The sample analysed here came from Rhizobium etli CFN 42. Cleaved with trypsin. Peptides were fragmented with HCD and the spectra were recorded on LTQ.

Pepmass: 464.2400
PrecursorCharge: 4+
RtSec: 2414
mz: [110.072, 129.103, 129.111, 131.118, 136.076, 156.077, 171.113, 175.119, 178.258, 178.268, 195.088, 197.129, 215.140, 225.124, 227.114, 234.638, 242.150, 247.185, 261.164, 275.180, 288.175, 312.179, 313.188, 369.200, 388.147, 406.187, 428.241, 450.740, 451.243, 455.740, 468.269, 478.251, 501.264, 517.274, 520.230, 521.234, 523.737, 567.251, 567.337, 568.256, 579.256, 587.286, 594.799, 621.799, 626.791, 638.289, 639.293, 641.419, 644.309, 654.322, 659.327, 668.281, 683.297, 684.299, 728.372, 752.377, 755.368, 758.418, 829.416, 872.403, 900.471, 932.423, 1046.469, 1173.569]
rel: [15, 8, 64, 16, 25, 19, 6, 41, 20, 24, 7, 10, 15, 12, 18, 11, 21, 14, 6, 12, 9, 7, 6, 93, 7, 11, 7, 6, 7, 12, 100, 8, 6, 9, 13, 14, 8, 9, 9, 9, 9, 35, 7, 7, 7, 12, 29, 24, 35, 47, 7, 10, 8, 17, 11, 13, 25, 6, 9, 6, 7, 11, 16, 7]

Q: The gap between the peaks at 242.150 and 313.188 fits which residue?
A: With a residue mass of 71.037, alanine (A) matches the gap of 71.038.

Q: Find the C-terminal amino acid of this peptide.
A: R = arginine.

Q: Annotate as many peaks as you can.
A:
110.072,immonium H
175.119,y1+
225.124,b2-NH3+
234.638,y4++
242.150,b2+
312.179,y2+
313.188,b3+
369.200,y3+
388.147,int(TGDN)
450.740,b8++
451.243,y4-NH3+
468.269,y4+
501.264,b9++
567.337,y5+
587.286,b11++
644.309,b12++
900.471,b8+
1173.569,b11+

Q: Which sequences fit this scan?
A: LQAVHHDVTGDNVVGHR (99%)

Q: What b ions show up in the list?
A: b2, b3, b8, b9, b11 and b12.

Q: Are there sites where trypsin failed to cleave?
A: Missed cleavages: none.

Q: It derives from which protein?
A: Probable aminotransferase protein (RHE_CH00224, Q2KDN8), residues 208 to 224.

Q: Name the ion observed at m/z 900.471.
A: Assignment for m/z 900.471: b8+, i.e. the first 8 residues (LQAVHHDV), charge 1+.